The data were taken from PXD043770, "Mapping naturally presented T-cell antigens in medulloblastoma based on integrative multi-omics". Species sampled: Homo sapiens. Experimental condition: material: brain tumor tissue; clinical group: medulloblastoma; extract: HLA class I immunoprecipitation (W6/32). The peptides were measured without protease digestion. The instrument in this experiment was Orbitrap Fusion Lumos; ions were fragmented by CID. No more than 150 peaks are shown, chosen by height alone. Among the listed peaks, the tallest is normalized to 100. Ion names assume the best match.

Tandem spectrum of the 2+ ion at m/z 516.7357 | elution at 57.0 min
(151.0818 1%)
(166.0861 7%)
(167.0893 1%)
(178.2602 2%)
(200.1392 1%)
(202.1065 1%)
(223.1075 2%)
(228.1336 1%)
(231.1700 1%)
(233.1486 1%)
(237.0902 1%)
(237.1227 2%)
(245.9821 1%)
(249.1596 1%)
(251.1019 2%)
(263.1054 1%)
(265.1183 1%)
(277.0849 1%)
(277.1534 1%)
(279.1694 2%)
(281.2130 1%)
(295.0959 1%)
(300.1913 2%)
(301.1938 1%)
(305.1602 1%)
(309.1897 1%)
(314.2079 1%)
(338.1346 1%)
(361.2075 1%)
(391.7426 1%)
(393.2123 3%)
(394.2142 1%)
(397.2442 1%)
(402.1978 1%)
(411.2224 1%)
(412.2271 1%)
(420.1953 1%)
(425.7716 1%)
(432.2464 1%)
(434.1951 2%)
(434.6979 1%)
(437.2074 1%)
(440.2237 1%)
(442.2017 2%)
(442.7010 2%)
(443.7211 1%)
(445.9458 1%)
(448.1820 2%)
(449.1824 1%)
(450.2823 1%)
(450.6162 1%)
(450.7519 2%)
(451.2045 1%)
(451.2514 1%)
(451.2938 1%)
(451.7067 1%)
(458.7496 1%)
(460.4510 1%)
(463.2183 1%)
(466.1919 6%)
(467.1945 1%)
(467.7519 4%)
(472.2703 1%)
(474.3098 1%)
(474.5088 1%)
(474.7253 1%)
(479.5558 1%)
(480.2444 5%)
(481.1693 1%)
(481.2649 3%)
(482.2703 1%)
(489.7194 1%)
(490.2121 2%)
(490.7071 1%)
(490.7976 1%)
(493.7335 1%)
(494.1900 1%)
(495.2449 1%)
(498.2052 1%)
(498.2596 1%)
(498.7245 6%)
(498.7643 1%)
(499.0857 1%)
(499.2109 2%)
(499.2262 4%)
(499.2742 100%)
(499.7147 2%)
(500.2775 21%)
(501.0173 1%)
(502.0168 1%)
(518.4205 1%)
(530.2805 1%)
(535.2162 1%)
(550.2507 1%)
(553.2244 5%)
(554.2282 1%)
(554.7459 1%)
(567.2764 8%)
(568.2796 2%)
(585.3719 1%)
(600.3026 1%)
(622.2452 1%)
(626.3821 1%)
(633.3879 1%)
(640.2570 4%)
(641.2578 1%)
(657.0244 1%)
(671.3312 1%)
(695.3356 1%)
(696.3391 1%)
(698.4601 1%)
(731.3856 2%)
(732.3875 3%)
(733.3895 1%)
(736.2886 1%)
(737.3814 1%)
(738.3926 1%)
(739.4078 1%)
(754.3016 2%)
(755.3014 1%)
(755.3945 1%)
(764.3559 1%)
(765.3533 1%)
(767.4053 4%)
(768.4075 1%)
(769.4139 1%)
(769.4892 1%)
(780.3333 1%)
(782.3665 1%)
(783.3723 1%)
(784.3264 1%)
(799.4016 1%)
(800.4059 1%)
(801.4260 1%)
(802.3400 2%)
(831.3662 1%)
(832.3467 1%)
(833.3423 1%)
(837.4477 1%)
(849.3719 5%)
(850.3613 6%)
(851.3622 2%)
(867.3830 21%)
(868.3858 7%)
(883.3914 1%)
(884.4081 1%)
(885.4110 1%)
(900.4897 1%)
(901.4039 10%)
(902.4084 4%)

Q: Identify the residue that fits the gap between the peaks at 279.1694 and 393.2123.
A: A residue mass of 114.0429, that of asparagine (N), matches the observed gap of 114.0429.

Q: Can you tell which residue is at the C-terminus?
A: F, that is, phenylalanine.

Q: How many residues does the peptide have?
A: 9 residues long.

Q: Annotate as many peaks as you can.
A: 166.0861 is y_1 +F; 279.1694 is y_2 +L; 393.2123 is y_3 +N; 480.2444 is y_4 +S; 567.2764 is y_5 +S; 695.3356 is y_6 +Q; 782.3665 is y_7 +S; 251.1019 is b_2 +SY; 338.1346 is b_3 +S; 466.1919 is b_4 +Q; 553.2244 is b_5 +S; 640.2570 is b_6 +S; 754.3016 is b_7 +N; 867.3830 is b_8 +L; 463.2183 is y_4-17; 550.2507 is y_5-17; 764.3559 is y_7-18; 448.1820 is b_4-18; 535.2162 is b_5-18; 622.2452 is b_6-18; 736.2886 is b_7-18; 849.3719 is b_8-18; 850.3613 is b_8-17; 223.1075 is a_2; 402.1978 is internal-SSNL; 167.0893 is y_1 iso1; 394.2142 is y_3 iso1; 449.1824 is b_4-18 iso1; 467.1945 is b_4 iso1; 554.2282 is b_5 iso1; 568.2796 is y_5 iso1; 641.2578 is b_6 iso1; 696.3391 is y_6 iso1; 755.3014 is b_7 iso1; 783.3723 is y_7 iso1; 851.3622 is b_8-17 iso1; 868.3858 is b_8 iso1

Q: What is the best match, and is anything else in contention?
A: {"SYSQSSNLF": "confident, 99%"}

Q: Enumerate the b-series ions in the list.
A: b2, b3, b4, b5, b6, b7 and b8.

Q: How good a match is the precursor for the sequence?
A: The mass error is +0.8 ppm, as the calculated m/z is 516.7353.

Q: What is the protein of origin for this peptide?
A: Zinc finger protein 24 (ZNF24, P17028), residues 343 to 351.